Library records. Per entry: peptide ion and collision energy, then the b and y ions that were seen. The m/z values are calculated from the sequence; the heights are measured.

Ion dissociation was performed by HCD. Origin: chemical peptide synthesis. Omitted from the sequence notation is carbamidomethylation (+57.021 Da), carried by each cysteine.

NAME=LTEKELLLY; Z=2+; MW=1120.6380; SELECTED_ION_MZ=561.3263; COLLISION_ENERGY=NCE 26
182.081 100 "y1"
215.139 13 "b2"
295.165 47 "y2"
357.705 2 "b6++"
408.249 2 "y3"
414.247 14 "b7++"
470.789 9 "b8++"
472.277 2 "b4"
504.784 1 "y8++"
601.319 3 "b5"
714.403 16 "b6"
778.471 2 "y6"
827.487 70 "b7"
907.513 11 "y7"
940.571 41 "b8"
1008.561 5 "y8"

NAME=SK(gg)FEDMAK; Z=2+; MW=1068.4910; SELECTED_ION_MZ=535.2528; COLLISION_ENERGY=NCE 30
147.113 21 "y1"
218.150 11 "y2"
330.177 13 "b2"
349.190 11 "y3"
464.217 9 "y4"
477.246 6 "b3"
491.737 9 "y7++"
593.260 15 "y5"
606.288 2 "b4"
721.315 5 "b5"
740.328 100 "y6"
923.393 4 "b7"
982.466 2 "y7"

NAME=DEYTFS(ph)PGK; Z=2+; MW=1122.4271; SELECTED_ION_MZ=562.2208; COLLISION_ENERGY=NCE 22
147.113 4 "y1"
245.077 89 "b2"
301.187 17 "y3"
408.140 18 "b3"
440.186 28 "y7++"
468.185 14 "y4"
509.188 12 "b4"
615.254 27 "y5"
716.302 65 "y6"
879.365 100 "y7"

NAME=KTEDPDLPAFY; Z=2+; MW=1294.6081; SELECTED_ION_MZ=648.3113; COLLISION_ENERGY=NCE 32
182.081 52 "y1"
329.150 68 "y2"
359.193 2 "b3"
400.187 6 "y3"
448.722 9 "b8++"
474.219 21 "b4"
484.240 3 "b9++"
497.239 28 "y4"
571.272 2 "b5"
610.324 2 "y5"
686.299 26 "b6"
725.350 2 "y6"
799.383 100 "b7"
967.473 91 "b9"
1114.542 17 "b10"

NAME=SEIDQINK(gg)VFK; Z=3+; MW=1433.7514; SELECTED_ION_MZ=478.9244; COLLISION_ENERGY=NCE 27
147.113 30 "y1"
197.128 5 "y3++"
217.082 100 "b2"
294.181 46 "y2"
318.197 2 "y4++"
330.166 12 "b3"
375.219 6 "y5++"
393.250 28 "y3"
431.761 5 "y6++"
445.193 9 "b4"
495.790 15 "y7++"
553.304 39 "y8++"
573.251 17 "b5"
609.846 59 "y9++"
635.388 29 "y4"
674.367 4 "y10++"
686.336 4 "b6"
749.430 80 "y5"
800.378 1 "b7"
862.515 33 "y6"
990.573 12 "y7"
1042.516 1 "b8"
1105.600 17 "y8"

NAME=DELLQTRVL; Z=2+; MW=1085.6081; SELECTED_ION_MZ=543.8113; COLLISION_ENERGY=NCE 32
132.102 4 "y1"
231.170 4 "y2"
245.077 100 "b2"
358.161 34 "b3"
365.235 2 "y6++"
387.271 7 "y3"
428.730 1 "b7++"
471.245 3 "b4"
488.319 36 "y4"
616.378 92 "y5"
729.462 81 "y6"
842.546 32 "y7"
856.452 8 "b7"
955.521 2 "b8"

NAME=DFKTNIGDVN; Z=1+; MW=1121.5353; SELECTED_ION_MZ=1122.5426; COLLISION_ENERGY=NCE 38
263.103 27 "b2"
391.198 36 "b3"
492.245 100 "b4"
606.288 46 "b5"
719.372 14 "b6"

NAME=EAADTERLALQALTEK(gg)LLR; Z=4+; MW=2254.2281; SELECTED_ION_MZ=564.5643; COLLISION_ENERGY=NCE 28
144.605 3 "y2++"
175.119 31 "y1"
201.087 10 "b2"
288.203 33 "y2"
322.216 6 "y4++"
401.287 30 "y3"
433.598 11 "y10+++"
437.261 41 "y6++"
493.803 29 "y7++"
529.322 26 "y8++"
535.777 13 "b10++"
547.005 12 "y13+++"
590.019 38 "y14+++"
593.351 41 "y9++"
599.807 7 "b11++"
623.702 100 "y15+++"
635.325 14 "b12++"
643.425 24 "y4"
649.893 58 "y10++"
662.044 100 "y16+++"
685.412 19 "y11++"
685.723 74 "y17+++"
709.402 15 "y18+++"
772.468 39 "y5"
873.515 100 "y6"
884.526 6 "y14++"
986.599 30 "y7"
1057.636 32 "y8"

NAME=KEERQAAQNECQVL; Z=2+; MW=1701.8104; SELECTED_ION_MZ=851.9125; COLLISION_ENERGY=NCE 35
132.102 13 "y1"
231.170 13 "y2"
258.145 3 "b2"
359.229 5 "y3"
387.187 4 "b3"
407.214 3 "b7++"
471.244 11 "b8++"
519.260 9 "y4"
528.265 22 "b9++"
543.289 15 "b4"
592.786 65 "b10++"
671.347 15 "b5"
672.802 70 "b11++"
723.344 13 "y12++"
736.831 100 "b12++"
742.384 30 "b6"
786.365 34 "b13++"
813.421 40 "b7"
941.480 49 "b8"
1055.523 26 "b9"
1184.565 41 "b10"
1445.680 2 "y12"
1472.655 3 "b12"

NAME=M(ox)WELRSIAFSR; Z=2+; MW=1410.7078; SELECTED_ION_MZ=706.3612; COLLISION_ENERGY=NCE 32
175.119 54 "y1"
262.151 10 "y2"
334.122 18 "b2"
409.219 6 "y3"
418.741 4 "y7++"
463.165 13 "b3"
475.283 100 "y8++"
480.257 16 "y4"
539.804 4 "y9++"
593.341 12 "y5"
632.844 23 "y10++"
680.373 43 "y6"
732.350 4 "b5"
1003.503 14 "b8"
1150.571 8 "b9"
1237.603 10 "b10"